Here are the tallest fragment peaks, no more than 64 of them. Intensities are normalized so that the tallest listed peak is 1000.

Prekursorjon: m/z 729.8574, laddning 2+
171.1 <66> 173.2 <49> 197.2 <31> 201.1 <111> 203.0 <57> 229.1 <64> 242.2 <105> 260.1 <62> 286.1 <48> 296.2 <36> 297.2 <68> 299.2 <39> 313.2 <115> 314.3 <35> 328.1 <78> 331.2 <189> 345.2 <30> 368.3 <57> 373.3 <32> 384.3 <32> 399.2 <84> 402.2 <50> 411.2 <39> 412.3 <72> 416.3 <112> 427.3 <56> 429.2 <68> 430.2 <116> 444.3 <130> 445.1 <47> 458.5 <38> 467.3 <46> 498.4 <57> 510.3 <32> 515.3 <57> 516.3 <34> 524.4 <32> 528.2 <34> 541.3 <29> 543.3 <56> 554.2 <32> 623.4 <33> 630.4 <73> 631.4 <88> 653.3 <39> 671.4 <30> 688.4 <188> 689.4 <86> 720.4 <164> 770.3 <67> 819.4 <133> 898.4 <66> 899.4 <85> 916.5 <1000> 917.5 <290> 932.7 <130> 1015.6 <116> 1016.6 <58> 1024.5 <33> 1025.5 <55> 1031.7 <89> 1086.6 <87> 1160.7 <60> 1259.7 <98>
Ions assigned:
y6: 631.4
y7 +G: 688.4
y8 +M: 819.4
y9 +P: 916.5
y10 +V: 1015.6
y11 +A: 1086.6
b2 +LG: 171.1
b3 +A: 242.2
b4 +M: 373.3
b5 +A: 444.3
b6 +V: 543.3
y7-NH3: 671.4
y9-H2O: 898.4
y9-NH3: 899.4
a5: 416.3
a6: 515.3
b5 isotope: 445.1
y7 isotope: 689.4
y9 isotope: 917.5
y10 isotope: 1016.6
Candidates:
1. LGAMAVPMGPGNTDK	99%
Molecular formula: C61H103N17O20S2 | Precursor error: -0.3 ppm | Bonds covered: 8 of 14 | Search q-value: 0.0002 | Species: Ruminiclostridium cellulolyticum | Neutral mass: 1457.700 Da

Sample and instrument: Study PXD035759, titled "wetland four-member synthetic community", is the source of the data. The protease used was trypsin. These are HCD spectra acquired on LTQ Orbitrap Elite. MS2 resolution: low (0.5 m/z tolerance).